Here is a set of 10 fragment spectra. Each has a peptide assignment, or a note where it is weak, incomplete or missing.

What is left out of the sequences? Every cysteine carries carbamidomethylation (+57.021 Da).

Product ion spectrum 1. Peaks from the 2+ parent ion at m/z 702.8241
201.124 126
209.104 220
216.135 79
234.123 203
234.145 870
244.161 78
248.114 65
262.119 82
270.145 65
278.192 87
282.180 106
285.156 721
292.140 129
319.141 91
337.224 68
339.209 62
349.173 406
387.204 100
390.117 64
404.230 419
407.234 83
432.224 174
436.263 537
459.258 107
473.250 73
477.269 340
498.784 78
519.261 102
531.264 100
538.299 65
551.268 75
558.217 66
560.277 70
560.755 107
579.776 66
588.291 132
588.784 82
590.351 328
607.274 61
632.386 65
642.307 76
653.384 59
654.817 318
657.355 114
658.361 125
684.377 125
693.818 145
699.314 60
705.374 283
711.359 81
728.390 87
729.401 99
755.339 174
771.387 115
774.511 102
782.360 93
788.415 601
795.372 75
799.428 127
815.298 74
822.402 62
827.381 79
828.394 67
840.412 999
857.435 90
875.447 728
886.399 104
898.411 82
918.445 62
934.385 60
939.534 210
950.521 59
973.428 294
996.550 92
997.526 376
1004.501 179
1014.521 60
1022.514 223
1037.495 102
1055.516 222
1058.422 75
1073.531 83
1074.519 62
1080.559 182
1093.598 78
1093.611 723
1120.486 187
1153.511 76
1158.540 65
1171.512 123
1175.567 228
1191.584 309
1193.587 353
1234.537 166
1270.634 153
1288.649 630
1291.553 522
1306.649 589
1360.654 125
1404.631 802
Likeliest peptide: IGNFST(ph)DIKDSK [98%]
Modified residues: phosphorylation on T6 | Backbone bonds with an ion: 10 of 11
Ion assignments: {"y2-H2O": 216.135, "y2": 234.145, "b3": 285.156, "internal GNF": 319.141, "y3": 349.173, "a4": 404.230, "b4": 432.224, "y4-H2O": 459.258, "y4": 477.269, "b5": 519.261, "y9++": 560.755, "y5": 590.351, "p-H2O++": 693.818, "y6": 705.374, "y7-H3PO4": 788.415, "b7": 815.298, "y8-H3PO4": 875.447, "y7": 886.399, "y8": 973.428, "y9-H3PO4": 1022.514, "b10-H3PO4": 1073.531, "y9": 1120.486, "b10-H2O": 1153.511, "b10": 1171.512, "y11-H3PO4": 1193.587, "y10": 1234.537, "y11": 1291.553}

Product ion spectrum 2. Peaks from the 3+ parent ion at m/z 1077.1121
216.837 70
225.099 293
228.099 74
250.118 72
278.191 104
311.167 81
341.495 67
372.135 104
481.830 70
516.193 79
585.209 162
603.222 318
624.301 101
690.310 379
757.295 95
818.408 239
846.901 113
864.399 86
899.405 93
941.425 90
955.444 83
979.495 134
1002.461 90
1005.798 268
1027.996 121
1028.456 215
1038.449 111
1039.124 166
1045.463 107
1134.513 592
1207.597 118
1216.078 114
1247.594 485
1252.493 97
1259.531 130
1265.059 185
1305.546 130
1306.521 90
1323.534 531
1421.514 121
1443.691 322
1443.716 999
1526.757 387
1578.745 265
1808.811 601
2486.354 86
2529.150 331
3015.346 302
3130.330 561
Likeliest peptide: SHM(ox)SGSPGPGGS(ph)NTAPST(ph)PVIGGSDKPGMEEK [65%] / SHM(ox)SGSPGPGGSNT(ph)APST(ph)PVIGGSDKPGMEEK [10%] / SHM(ox)SGSPGPGGS(ph)NTAPS(ph)TPVIGGSDKPGMEEK [5%]
Ion assignments for the first candidate: {"b2": 225.099, "b3": 372.135, "b5": 516.193, "b6-H2O": 585.209, "b6": 603.222, "y12++": 624.301, "y6": 690.310, "b8": 757.295, "y7": 818.408, "y9-H2O": 1002.461, "y11": 1134.513, "y12": 1247.594, "b14-H3PO4": 1252.493, "y26-H3PO4++": 1265.059, "y26-NH3++": 1305.546, "b15-H3PO4": 1323.534, "b15": 1421.514, "y14": 1443.716, "y15-H3PO4": 1526.757, "y17": 1808.811, "y26-H3PO4": 2529.150}

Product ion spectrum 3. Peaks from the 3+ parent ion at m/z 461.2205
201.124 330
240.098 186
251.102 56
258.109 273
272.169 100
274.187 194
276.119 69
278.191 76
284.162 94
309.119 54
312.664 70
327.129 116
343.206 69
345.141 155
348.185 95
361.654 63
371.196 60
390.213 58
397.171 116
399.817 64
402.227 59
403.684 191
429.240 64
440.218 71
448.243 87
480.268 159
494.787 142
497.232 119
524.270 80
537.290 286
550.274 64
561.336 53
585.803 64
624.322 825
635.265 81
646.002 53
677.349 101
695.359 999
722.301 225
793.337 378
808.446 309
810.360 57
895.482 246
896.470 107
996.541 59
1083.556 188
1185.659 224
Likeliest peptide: LSSTSLASGHS(ph)VR [99%]
Modified residues: phosphorylation on S11 | Backbone bonds with an ion: 6 of 12
Ion assignments: {"b2": 201.124, "internal SST-H2O": 258.109, "y2": 274.187, "internal SST": 276.119, "y6-H3PO4++": 312.664, "y3-H3PO4": 343.206, "y7-H3PO4++": 348.185, "y6++": 361.654, "b4-H2O": 371.196, "y7++": 397.171, "y9-H3PO4++": 448.243, "y4-H3PO4": 480.268, "y9++": 497.232, "y5-H3PO4": 537.290, "y12-H3PO4++": 585.803, "y6-H3PO4": 624.322, "y5": 635.265, "y7-H3PO4": 695.359, "y6": 722.301, "y7": 793.337, "y8-H3PO4": 808.446, "y9-H3PO4": 895.482, "y11-H3PO4": 1083.556}

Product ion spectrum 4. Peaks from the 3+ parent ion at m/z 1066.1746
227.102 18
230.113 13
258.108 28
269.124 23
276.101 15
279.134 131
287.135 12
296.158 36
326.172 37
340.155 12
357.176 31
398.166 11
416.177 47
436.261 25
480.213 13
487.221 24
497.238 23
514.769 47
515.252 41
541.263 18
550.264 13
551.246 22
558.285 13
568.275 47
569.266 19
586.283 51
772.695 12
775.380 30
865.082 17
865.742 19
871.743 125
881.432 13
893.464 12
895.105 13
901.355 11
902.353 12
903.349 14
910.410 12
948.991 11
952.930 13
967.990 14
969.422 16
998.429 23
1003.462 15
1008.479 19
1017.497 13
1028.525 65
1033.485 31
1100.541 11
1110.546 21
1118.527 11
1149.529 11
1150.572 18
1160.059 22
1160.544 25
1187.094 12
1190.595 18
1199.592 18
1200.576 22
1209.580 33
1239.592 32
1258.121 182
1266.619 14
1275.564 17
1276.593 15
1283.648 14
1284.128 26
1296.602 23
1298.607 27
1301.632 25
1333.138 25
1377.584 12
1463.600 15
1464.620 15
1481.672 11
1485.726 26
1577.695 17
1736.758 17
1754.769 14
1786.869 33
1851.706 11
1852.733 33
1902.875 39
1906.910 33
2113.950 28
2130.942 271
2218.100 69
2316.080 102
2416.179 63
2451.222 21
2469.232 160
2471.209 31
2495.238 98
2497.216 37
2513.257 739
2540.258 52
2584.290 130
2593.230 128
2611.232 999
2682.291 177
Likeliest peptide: GTQEVAPPTPLT(ph)PTSHTANTSPRPVSGMER [25%] / GTQEVAPPTPLTPTS(ph)HTANTSPRPVSGMER [25%] / GTQEVAPPTPLTPT(ph)SHTANTSPRPVSGMER [15%] / GTQEVAPPTPLTPTSHTANTS(ph)PRPVSGMER [10%]
Ion assignments for the first candidate: {"internal TQ": 230.113, "internal QE": 258.108, "b3-H2O": 269.124, "internal SGM": 276.101, "b3": 287.135, "internal PPT": 296.158, "internal QEV": 357.176, "b4-H2O": 398.166, "b4": 416.177, "b5-H2O": 497.238, "y9++": 514.769, "y10++": 558.285, "b6-H2O": 568.275, "b6": 586.283, "y7": 775.380, "b9": 881.432, "y9": 1028.525, "y21-H2O++": 1149.529, "y11-NH3": 1199.592, "y18-H2O": 1906.910, "y21-H3PO4": 2218.100, "y21": 2316.080, "y24-H3PO4": 2513.257, "y25-H3PO4": 2584.290, "y24-H2O": 2593.230, "y24": 2611.232, "y25": 2682.291}

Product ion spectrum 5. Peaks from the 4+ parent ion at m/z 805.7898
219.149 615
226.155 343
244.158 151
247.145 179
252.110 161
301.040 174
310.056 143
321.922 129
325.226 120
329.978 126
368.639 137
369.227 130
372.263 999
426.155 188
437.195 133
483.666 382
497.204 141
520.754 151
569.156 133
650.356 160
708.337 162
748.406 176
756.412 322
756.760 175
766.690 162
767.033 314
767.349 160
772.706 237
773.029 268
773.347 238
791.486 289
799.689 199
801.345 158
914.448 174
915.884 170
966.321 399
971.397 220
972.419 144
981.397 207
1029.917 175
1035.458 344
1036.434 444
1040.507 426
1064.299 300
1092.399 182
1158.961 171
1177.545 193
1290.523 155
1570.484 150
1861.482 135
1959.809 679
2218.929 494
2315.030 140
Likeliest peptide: HNQGDS(ph)DDDVEETHPMDGNDS(ph)DYDPKK [55%] / HNQGDS(ph)DDDVEET(ph)HPMDGNDSDYDPKK [35%]
Ion assignments for the first candidate: {"b2": 252.110, "b7-H3PO4++": 368.639, "y3": 372.263, "b8-H3PO4++": 426.155, "b4": 437.195, "b9-H3PO4++": 483.666, "internal EETH": 497.204, "y5": 650.356, "y16-H3PO4++": 915.884, "b9-H3PO4": 966.321, "b9": 1064.299, "y17-H3PO4": 1959.809}

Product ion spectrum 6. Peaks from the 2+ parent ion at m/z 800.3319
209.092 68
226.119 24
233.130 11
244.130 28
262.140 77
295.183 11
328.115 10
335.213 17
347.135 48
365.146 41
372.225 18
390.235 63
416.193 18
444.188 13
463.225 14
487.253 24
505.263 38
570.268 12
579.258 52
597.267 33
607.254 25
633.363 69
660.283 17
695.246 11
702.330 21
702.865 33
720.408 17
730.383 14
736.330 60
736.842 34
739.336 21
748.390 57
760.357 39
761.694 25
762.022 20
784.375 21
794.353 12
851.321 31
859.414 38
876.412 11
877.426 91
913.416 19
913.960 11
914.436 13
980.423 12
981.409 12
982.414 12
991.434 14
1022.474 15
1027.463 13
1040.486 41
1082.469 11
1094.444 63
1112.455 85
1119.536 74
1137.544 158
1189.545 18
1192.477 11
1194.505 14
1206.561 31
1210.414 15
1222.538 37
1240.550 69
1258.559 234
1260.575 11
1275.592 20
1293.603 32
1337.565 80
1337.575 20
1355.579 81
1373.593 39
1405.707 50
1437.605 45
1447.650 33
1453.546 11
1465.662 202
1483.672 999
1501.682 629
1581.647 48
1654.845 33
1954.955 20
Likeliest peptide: (pyro)-QPSS(ph)PYEDKDKDK [90%] / (pyro)-QPS(ph)SPYEDKDKDK [10%]
Modified residues: cyclisation to pyroglutamate on the N-terminus and phosphorylation on S4 | Backbone bonds with an ion: 10 of 12
Ion assignments for the first candidate: {"b2": 209.092, "y2-H2O": 244.130, "y2": 262.140, "b4-H3PO4": 365.146, "y3-H2O": 372.225, "y3": 390.235, "y4-H2O": 487.253, "y4": 505.263, "y5": 633.363, "y6-H2O": 730.383, "y6": 748.390, "y7-H2O": 859.414, "y7": 877.426, "y8-H2O": 1022.474, "y8": 1040.486, "b10-H3PO4": 1112.455, "y9-H2O": 1119.536, "y9": 1137.544, "y10-H3PO4": 1206.561, "b10": 1210.414, "b11-H3PO4": 1240.550, "y11-H3PO4": 1293.603, "b12-H3PO4": 1355.579, "b12": 1453.546}

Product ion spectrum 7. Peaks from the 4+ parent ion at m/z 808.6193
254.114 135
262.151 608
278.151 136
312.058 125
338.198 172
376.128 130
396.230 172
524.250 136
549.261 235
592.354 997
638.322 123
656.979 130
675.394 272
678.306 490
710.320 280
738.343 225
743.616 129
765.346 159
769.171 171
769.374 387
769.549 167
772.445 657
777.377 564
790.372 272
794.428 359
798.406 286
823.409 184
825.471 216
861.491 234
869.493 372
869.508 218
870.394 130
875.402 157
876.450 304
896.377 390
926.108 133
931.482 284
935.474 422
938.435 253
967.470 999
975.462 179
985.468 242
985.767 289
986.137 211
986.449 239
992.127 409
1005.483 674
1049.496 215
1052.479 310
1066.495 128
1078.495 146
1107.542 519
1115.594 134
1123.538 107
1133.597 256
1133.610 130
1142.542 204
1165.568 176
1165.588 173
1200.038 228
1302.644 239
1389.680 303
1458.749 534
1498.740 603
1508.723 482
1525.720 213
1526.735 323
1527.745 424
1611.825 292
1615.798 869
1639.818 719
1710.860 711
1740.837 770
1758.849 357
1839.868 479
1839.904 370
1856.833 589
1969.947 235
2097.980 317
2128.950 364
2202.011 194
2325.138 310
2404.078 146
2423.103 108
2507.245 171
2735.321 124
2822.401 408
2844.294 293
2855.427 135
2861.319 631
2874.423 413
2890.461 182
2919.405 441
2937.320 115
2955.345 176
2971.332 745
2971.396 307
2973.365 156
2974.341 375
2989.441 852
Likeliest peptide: GSS(ph)PSIRPIQGSQGSSS(ph)PVEKEVVEATDSR [40%] / GS(ph)SPSIRPIQGSQGSSS(ph)PVEKEVVEATDSR [10%] / GSS(ph)PSIRPIQGSQGS(ph)SSPVEKEVVEATDSR [10%] / GSS(ph)PSIRPIQGSQGSS(ph)SPVEKEVVEATDSR [5%]
Ion assignments for the first candidate: {"y2": 262.151, "b3": 312.058, "y5": 549.261, "y6": 678.306, "y20+++": 710.320, "y7": 777.377, "y8": 876.450, "b9": 975.462, "y9": 1005.483, "y10": 1133.597, "b11-H2O": 1142.542, "y13": 1458.749, "b16-H3PO4": 1508.723, "y14-H3PO4": 1527.745, "y17-H3PO4": 1758.849, "y17": 1856.833, "y20": 2128.950, "y27-H3PO4": 2822.401, "y28-H3PO4": 2989.441}

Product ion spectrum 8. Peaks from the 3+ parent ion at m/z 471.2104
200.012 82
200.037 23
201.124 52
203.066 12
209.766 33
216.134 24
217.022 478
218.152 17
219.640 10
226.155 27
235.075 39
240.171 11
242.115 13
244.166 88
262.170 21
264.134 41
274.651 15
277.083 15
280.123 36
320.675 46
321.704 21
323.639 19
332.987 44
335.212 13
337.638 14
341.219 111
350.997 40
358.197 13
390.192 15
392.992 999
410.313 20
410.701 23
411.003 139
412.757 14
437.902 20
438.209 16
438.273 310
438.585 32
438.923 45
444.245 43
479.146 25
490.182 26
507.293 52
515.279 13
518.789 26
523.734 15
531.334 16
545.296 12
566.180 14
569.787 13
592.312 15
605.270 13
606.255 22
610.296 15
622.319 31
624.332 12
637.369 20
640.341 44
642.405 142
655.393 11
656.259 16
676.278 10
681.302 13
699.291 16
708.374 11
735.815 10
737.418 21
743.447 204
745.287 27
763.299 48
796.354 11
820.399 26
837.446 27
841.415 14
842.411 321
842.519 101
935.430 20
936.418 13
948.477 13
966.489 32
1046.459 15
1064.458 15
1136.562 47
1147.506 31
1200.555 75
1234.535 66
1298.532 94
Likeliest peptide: LSM(ox)EDSKS(ph)PPPK [98%]
Modified residues: oxidation on M3 and phosphorylation on S8 | Backbone bonds with an ion: 9 of 11
Ion assignments: {"b2": 201.124, "y4++": 219.640, "y2-H2O": 226.155, "y2": 244.166, "y3": 341.219, "y7++": 410.701, "y4": 438.273, "internal SM(ox)ED": 479.146, "y5-H3PO4": 507.293, "y9-H2O++": 523.734, "y5": 605.270, "y10++": 606.255, "y7": 820.399, "y8-H3PO4": 837.446, "y8": 935.430, "y9-H3PO4": 966.489, "y9-H2O": 1046.459, "y9": 1064.458, "y10-CH4SO": 1147.506, "y11-H3PO4": 1200.555, "y11-CH4SO": 1234.535, "y11": 1298.532}

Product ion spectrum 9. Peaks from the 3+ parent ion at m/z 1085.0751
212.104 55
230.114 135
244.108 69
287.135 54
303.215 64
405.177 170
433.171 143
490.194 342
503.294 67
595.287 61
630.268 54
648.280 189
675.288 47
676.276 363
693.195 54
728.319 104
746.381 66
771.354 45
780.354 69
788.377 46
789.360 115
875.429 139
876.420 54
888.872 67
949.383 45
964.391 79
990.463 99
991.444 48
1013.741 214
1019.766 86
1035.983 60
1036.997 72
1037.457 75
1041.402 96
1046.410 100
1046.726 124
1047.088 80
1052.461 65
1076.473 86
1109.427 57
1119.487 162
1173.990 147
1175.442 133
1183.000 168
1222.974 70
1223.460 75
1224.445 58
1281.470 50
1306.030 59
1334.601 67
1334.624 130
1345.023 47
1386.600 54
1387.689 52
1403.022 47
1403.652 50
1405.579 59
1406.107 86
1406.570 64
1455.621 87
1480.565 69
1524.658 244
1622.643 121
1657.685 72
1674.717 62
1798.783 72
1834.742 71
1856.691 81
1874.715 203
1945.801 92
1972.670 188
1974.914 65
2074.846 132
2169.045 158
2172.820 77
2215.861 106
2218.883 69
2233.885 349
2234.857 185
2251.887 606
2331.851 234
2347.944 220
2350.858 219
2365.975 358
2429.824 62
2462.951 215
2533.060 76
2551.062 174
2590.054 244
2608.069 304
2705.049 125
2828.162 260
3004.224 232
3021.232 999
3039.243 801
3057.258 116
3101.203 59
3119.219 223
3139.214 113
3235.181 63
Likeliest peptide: QTGYGWICQECDSS(ph)S(ph)SKEDENEAERK [60%] / QTGYGWICQECDS(ph)SS(ph)SKEDENEAERK [30%]
Ion assignments for the first candidate: {"b2-H2O": 212.104, "b2": 230.114, "b3": 287.135, "y2": 303.215, "b4-NH3": 433.171, "b5-NH3": 490.194, "y4": 503.294, "b6-H2O": 675.288, "b6-NH3": 676.276, "y6": 746.381, "b7-H2O": 788.377, "b7-NH3": 789.360, "y7": 875.429, "b8-NH3": 949.383, "y8": 990.463, "b9-H2O": 1076.473, "y9": 1119.487, "y19-H3PO4++": 1175.442, "y11": 1334.624, "y12-H3PO4": 1403.652, "b12-H2O": 1480.565, "y14-H3PO4": 1657.685, "y19-H2O": 2429.824, "y20-H3PO4": 2462.951}

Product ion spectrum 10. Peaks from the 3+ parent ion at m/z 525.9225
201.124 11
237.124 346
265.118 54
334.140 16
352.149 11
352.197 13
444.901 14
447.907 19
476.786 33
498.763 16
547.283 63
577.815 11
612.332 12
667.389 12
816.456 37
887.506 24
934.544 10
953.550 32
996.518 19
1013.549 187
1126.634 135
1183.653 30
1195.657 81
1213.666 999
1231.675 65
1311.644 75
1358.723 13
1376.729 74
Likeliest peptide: TYSLGS(ph)ALRPSTSR [95%]
Modified residues: phosphorylation on S6 | Backbone bonds with an ion: 5 of 13
Ion assignments: {"internal SL": 201.124, "a2": 237.124, "b2": 265.118, "b3-H2O": 334.140, "b3": 352.149, "y6++": 352.197, "y5": 547.283, "y8": 887.506, "y10-H3PO4": 1013.549, "y11-H3PO4": 1126.634, "y12-H3PO4": 1213.666, "y12": 1311.644, "y13-H3PO4": 1376.729}

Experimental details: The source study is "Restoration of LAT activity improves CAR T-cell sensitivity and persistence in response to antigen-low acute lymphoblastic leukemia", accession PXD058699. Source species: Homo sapiens. The study asks why CD22BBz CAR T-cells respond poorly to antigen-low leukemia, using SILAC phosphoproteomics. CD22BBz CAR Jurkat cells were co-incubated for 15 minutes with NALM6 cells expressing wild-type or low CD22. Heavy and light CAR-Jurkat cells were mixed per replicate, with label-flip in two of four replicates. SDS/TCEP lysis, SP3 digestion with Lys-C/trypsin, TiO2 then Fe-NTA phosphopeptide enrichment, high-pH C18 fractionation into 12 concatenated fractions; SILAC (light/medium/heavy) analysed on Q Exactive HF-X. The peptides come from proteins digested with trypsin. Instrument | Q Exactive HF-X. Fragment m/z values are singly charged equivalents where a charge could be assigned, and as recorded otherwise.